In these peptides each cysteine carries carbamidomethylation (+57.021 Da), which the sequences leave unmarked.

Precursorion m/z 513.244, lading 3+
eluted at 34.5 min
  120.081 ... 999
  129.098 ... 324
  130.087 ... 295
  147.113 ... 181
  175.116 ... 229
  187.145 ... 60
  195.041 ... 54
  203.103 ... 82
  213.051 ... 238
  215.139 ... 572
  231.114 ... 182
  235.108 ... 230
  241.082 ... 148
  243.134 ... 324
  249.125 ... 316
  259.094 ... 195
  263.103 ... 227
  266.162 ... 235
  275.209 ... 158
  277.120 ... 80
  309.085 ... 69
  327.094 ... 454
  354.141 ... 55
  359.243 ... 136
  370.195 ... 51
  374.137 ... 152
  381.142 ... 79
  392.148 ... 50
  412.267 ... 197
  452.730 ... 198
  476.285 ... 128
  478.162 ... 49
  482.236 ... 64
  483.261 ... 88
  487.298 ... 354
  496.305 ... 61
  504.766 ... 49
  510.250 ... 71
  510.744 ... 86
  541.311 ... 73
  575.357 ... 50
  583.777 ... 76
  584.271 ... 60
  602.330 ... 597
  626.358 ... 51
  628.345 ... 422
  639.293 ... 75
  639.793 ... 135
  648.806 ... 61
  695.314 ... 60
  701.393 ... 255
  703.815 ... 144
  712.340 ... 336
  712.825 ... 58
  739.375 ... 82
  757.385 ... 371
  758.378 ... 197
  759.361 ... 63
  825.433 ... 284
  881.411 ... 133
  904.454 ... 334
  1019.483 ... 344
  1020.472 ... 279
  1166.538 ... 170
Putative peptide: IEEFDFESEHKK - high
Elemental formula: C69H100N16O24
Calculated mass: 1536.7096 Da
Share of listed intensity explained: 58%
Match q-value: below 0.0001
Protein match: Ribonuclease E (rne, Q57DJ7)
Protein positions: 25-36
Species: Brucella abortus
Fragment assignments:
  147.11 y1 +K
  275.21 y2 +K
  412.27 y3 +H
  541.31 y4 +E
  628.35 y5 +S
  757.39 y6 +E
  904.45 y7 +F
  452.73 y7++
  1019.48 y8 +D
  510.25 y8++
  1166.54 y9 +F
  583.78 y9++
  712.83 y11++ +EE
  243.13 b2 +IE
  130.09 y1-NH3
  739.38 y6-H2O
  370.20 y6-H2O++
  639.29 y10-H2O++
  639.79 y10-NH3++
  703.82 y11-H2O++
  215.14 a2
  235.11 internal-FD-CO
  241.08 internal-EE-H2O
  249.13 internal-EF-CO
  259.09 internal-EE
  263.10 internal-FD
  266.16 internal-HK
  277.12 internal-EF
  354.14 internal-SEH
  374.14 internal-EFD-H2O
  392.15 internal-EFD
  482.24 internal-SEHK
  120.08 imm(F)

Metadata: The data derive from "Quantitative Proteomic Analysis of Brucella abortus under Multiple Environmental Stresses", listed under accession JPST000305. Sample source (organism): Brucella abortus. The sample: strain: 104-M; material: cells. Peptides were produced with trypsin as the protease. Acquisition was done on Q Exactive.